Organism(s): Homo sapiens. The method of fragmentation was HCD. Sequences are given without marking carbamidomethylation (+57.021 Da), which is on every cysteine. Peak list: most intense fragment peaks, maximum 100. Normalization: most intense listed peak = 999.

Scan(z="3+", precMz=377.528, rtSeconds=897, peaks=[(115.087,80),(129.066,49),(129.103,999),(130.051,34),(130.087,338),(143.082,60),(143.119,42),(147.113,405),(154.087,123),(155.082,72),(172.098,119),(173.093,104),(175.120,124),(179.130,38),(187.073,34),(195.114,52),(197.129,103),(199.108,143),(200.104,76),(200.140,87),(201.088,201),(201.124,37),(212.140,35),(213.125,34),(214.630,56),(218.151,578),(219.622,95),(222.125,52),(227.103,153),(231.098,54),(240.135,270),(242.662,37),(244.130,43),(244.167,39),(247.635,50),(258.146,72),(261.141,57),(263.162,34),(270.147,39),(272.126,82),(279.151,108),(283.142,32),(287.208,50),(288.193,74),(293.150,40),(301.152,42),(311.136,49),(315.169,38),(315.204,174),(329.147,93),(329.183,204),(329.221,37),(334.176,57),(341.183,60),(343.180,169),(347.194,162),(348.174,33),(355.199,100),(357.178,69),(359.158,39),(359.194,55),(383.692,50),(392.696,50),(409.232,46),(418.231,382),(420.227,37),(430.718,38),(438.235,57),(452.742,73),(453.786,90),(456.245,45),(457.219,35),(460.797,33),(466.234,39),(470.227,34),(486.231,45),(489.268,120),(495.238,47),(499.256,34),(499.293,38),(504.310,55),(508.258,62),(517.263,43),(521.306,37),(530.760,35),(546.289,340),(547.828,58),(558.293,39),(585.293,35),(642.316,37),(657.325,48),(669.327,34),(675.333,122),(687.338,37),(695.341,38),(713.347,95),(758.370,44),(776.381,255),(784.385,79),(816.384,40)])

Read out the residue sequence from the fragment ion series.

Precursor m/z 377.528, charge 3+, neutral mass 1129.562 Da.

y ladder as read from the C-terminus, with water plus a proton (19.018) as the base:
y1 147.113: +128.095 = K
y2 218.151: +71.038 = A
y3 347.194: +129.043 = E
y4 418.231: +71.037 = A
y5 489.268: +71.037 = A
y6 546.289: +57.021 = G
y7 675.333: +129.044 = E
y8 776.381: +101.048 = T
Difference between MH+ and the last y ion: 354.19 = unidentified residues

Beginning at a proton (1.007), read the b ions from the N-terminus:
b2 227.103: +226.096 = possibly E + P
b3 355.199: +128.096 = K
b4 456.245: +101.046 = T
b5 585.293: +129.048 = E
b6 642.316: +57.023 = G
b7 713.347: +71.031 = A
b8 784.385: +71.038 = A
From the final b ion to the full peptide (MH+, water subtracted): 328.17 = unidentified residues

Partial sequence: [226.096 Da]KTEGAAEAK.

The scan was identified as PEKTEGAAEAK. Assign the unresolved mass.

226.096: PE, 226.095 by calculation
The peptide's calculated mass is 1129.562 Da.

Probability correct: 0.99
Marked peaks: [(147.113, "y1"), (218.151, "y2"), (347.194, "y3"), (418.231, "y4"), (489.268, "y5"), (546.289, "y6"), (675.333, "y7"), (776.381, "y8"), (452.742, "y9++"), (517.263, "y10++"), (227.103, "b2"), (355.199, "b3"), (456.245, "b4"), (585.293, "b5"), (293.150, "b5++"), (642.316, "b6"), (713.347, "b7"), (357.178, "b7++"), (784.385, "b8"), (392.696, "b8++"), (457.219, "b9++"), (129.103, "y1-H2O"), (130.087, "y1-NH3"), (200.140, "y2-H2O"), (201.124, "y2-NH3"), (329.183, "y3-H2O"), (657.325, "y7-H2O"), (758.370, "y8-H2O"), (508.258, "y10-H2O++"), (438.235, "b4-H2O"), (219.622, "b4-H2O++"), (695.341, "b7-H2O"), (348.174, "b7-H2O++"), (383.692, "b8-H2O++"), (199.108, "a2"), (115.087, "AA-CO internal"), (129.066, "GA internal"), (143.082, "AA internal"), (173.093, "AE-CO internal"), (187.073, "EG internal"), (200.104, "GAA internal"), (201.088, "AE internal"), (231.098, "TE internal"), (240.135, "EK-H2O internal"), (258.146, "EK internal"), (272.126, "AAE internal"), (329.147, "EGAA internal"), (341.183, "EKT-H2O internal"), (359.158, "TEGA internal"), (359.194, "EKT internal")]